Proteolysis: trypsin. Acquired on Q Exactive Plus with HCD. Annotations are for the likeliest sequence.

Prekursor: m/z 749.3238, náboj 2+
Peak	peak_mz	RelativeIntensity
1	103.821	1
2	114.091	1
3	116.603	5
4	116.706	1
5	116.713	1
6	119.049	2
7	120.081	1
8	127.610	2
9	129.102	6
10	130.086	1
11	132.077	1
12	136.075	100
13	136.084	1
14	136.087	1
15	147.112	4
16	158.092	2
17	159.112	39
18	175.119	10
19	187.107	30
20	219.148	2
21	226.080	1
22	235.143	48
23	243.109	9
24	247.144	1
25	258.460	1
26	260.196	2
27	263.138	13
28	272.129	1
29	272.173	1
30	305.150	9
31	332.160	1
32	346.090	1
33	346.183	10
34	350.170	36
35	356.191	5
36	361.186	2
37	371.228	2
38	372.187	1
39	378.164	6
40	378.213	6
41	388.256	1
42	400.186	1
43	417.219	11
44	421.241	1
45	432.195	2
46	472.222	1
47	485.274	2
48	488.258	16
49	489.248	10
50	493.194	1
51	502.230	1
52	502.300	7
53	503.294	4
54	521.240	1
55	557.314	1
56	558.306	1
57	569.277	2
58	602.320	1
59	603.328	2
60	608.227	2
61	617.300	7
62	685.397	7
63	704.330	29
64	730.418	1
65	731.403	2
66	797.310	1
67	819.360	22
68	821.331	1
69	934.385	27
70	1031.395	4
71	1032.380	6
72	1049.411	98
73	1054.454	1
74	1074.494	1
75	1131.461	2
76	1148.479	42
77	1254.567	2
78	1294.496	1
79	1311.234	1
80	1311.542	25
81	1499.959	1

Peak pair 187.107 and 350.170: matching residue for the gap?
Spacing 163.063 -> tyrosine (Y), residue mass 163.063.

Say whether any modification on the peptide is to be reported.
No, none to report.

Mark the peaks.
175.119 y1 +R; 346.183 y3 +GN; 417.219 y4 +A; 488.258 y5 +A; 617.300 y6 +E; 704.330 y7 +S; 819.360 y8 +D; 934.385 y9 +D; 1049.411 y10 +D; 1148.479 y11 +V; 1311.542 y12 +Y; 187.107 b2 +SV; 350.170 b3 +Y; 158.092 y1-NH3; 1031.395 y10-H2O; 1032.380 y10-NH3; 1131.461 y11-NH3; 332.160 b3-H2O; 159.112 a2; 235.143 internal VY-CO; 243.109 internal AGN; 263.138 internal VY; 346.090 internal DDD; 378.164 internal YVD; 493.194 internal YVDD; 136.075 immonium Y

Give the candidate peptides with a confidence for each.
{"SVYVDDDSEAAGNR": "firm"}